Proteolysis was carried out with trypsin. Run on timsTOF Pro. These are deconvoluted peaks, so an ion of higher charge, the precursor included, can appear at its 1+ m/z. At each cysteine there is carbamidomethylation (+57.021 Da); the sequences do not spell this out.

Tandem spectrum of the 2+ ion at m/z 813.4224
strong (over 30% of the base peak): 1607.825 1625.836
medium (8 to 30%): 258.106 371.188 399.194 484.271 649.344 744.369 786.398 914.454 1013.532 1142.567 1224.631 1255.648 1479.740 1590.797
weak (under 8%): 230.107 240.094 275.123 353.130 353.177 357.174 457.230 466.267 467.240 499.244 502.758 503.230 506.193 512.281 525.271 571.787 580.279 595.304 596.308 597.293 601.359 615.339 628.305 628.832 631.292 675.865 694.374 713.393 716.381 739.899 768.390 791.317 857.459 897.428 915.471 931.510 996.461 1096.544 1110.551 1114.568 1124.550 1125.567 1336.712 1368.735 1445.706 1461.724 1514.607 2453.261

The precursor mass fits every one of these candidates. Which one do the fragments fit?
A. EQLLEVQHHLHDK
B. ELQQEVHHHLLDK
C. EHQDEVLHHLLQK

Selected: A, EQLLEVQHHLHDK. Counting the matched b and y ions gives 15 for A, 5 for B and 1 for C.

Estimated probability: 99%
Interpreted peaks: 240.094 b2-18, 258.106 b2, 275.123 int HH, 353.177 b3-18, 357.174 int EVQ, 371.188 b3, 399.194 y3, 466.267 b4-18, 484.271 b4, 512.281 y4, 571.787 y9^2+, 595.304 b5-18, 649.344 y5, 675.865 y11-18^2+, 694.374 b6-18, 739.899 y12-18^2+, 768.390 y6-18, 786.398 y6, 897.428 y7-17, 914.454 y7, 1013.532 y8, 1096.544 b9-18, 1114.568 b9, 1124.550 y9-18, 1142.567 y9, 1255.648 y10, 1368.735 y11, 1461.724 b12-18, 1479.740 b12, 1625.836 precursor